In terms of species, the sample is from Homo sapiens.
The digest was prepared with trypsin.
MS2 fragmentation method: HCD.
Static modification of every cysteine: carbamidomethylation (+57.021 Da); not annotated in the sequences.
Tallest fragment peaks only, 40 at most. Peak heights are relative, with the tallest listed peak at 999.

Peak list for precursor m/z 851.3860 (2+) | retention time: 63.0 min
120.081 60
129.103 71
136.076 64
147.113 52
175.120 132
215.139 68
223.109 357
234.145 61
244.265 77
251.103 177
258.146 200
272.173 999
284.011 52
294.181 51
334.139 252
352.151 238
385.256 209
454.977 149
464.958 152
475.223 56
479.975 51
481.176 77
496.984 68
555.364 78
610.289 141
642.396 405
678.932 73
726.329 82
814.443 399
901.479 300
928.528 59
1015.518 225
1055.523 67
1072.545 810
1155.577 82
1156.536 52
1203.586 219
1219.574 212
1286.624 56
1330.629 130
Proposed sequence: SYTM[Oxidation]MGNSGDSGLIPR (likely, 80%); or SYTMM[Oxidation]GNSGDSGLIPR (long shot, 15%)
The doubt is over which residue is modified.
Taxon: Homo sapiens
Measured neutral mass: 1700.757 Da
Annotated peaks (first sequence): {"136.076": "imm Y", "175.120": "y1", "223.109": "a2", "251.103": "b2", "258.146": "int SGL", "272.173": "y2", "334.139": "b3-H2O", "352.151": "b3", "385.256": "y3", "481.176": "b4-H2O", "555.364": "y5", "642.396": "y6", "726.329": "y14^2", "814.443": "y8", "901.479": "y9", "1015.518": "y10", "1055.523": "y11-NH3", "1072.545": "y11", "1203.586": "y12", "1286.624": "y13-CH4SO"}